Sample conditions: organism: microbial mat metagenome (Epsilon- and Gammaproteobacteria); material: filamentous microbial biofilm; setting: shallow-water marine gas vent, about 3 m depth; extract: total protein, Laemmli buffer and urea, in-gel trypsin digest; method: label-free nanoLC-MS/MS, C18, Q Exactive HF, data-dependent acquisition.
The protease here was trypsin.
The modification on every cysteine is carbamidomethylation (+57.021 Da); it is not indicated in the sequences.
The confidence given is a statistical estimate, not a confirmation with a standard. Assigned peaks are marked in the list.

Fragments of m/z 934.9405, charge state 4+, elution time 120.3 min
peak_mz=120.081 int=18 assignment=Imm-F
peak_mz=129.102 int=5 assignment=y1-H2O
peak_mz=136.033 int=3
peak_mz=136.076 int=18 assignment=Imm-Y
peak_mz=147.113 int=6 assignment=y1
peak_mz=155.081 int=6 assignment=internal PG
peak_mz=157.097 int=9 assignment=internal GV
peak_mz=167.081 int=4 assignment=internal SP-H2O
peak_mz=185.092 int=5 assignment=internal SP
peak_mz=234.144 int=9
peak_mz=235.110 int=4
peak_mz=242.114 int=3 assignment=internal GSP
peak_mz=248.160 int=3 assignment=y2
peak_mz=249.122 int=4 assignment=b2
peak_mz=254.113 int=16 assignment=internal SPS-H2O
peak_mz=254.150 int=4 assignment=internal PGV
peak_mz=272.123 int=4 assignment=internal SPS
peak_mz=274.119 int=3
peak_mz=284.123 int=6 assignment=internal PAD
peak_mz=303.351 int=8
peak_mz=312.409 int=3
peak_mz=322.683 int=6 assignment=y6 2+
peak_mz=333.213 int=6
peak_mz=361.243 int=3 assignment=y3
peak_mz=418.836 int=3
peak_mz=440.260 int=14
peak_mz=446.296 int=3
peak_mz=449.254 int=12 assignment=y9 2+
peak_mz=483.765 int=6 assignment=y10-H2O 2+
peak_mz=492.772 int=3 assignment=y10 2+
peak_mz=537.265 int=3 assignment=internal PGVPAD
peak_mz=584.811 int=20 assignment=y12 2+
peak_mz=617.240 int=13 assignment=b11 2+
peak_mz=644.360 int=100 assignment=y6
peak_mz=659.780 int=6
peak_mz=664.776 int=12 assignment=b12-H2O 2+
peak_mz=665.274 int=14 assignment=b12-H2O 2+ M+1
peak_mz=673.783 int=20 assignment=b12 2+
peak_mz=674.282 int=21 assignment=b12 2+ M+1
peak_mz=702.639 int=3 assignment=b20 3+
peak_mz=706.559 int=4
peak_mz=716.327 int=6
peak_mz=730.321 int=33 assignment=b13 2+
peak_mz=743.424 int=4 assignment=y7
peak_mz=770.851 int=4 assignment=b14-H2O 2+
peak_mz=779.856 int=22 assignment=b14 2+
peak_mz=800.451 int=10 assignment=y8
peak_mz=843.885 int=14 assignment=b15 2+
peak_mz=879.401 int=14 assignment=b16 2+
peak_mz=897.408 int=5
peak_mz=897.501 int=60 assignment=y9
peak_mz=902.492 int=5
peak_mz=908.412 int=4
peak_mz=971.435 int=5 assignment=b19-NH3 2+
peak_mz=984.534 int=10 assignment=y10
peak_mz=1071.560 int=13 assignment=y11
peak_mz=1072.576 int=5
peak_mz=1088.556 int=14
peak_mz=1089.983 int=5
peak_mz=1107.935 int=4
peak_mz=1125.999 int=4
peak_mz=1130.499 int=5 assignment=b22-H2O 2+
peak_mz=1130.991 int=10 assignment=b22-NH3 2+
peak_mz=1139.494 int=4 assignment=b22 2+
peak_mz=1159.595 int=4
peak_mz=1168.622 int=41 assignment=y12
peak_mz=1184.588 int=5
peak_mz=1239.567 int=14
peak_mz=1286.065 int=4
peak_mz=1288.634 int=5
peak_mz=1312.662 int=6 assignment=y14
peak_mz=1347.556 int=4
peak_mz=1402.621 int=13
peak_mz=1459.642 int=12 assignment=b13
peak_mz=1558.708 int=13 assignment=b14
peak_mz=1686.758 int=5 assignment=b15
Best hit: FTGCYHGHADSLLVQAGSGM(+15.99)ATFGSPSSPGVPADLTK
Chance of being right: 0.99
Not ruled out: none
PTMs: oxidation on M20 | Elemental formula: C162H246N44O54S2 | Calculated mass: 3735.7297 Da | Mass error: +0.8 ppm | Backbone bonds with an ion: 20 of 36 | Order not shown by the fragments: F1-T2, G3-S11, G17-M20, A21-T22, G24-S25, P32-D34